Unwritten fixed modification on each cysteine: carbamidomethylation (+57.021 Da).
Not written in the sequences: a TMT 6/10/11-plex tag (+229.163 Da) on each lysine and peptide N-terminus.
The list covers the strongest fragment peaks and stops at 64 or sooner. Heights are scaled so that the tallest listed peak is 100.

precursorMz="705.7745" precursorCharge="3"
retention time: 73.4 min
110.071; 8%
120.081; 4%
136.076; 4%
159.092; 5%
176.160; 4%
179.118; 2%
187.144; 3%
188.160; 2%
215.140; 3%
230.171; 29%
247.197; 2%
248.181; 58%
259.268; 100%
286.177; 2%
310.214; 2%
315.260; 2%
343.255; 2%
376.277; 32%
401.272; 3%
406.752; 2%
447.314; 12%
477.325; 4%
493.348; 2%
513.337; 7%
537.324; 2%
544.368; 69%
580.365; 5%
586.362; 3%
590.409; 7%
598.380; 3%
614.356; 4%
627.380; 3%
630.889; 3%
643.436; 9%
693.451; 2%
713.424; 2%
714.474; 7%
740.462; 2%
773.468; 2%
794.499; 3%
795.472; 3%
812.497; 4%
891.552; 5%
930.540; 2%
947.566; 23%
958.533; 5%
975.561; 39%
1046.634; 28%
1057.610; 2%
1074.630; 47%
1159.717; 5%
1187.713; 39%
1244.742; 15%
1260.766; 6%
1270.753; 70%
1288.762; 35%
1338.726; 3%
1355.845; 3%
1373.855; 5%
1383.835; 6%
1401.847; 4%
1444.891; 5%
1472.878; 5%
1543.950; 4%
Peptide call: RLQAGGYVLTIAVPAK 99%
Formula: C92[13C]8H169N23[15N]2O24
Bond coverage: 10 of 15
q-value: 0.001
Protein match: Putative sporulation-specific glycosylase YdhD (ydhD, O05495)
Location: 232-247
Species: Bacillus subtilis
Observed mass: 2114.302 Da
Cleavage: one end was not made by the enzyme
Identified fragments: 1270.753 [b10-18]; 544.368 [y3]; 1074.630 [b8]; 975.561 [b7]; 1187.713 [b9]; 1288.762 [b10]; 376.277 [y1]; 230.171 [tag ion]; 1046.634 [a8]; 947.566 [a7]; 447.314 [y2]; 643.436 [y4]; 714.474 [y5]; 1383.835 [b11-18]; 1260.766 [a10]; 958.533 [b7-17]; 1159.717 [a9]; 1444.891 [a12]; 1373.855 [a11]; 1472.878 [b12]; 812.497 [b6]; 1401.847 [b11]; 136.076 [immonium Y]; 795.472 [b6-17]; 215.140 [internal-LT]; 187.144 [internal-LT-28]; 406.752 [b6^2]; 286.177 [internal-TIA]; 1057.610 [b8-17]

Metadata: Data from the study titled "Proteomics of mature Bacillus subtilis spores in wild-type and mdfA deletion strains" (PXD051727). Biological source: Bacillus subtilis PY79. Sample conditions: strain: PY79; material: mature spores; extract: high pH reversed-phase peptide fraction; fraction: 8. enzyme=trypsin. Instrument: Orbitrap Fusion.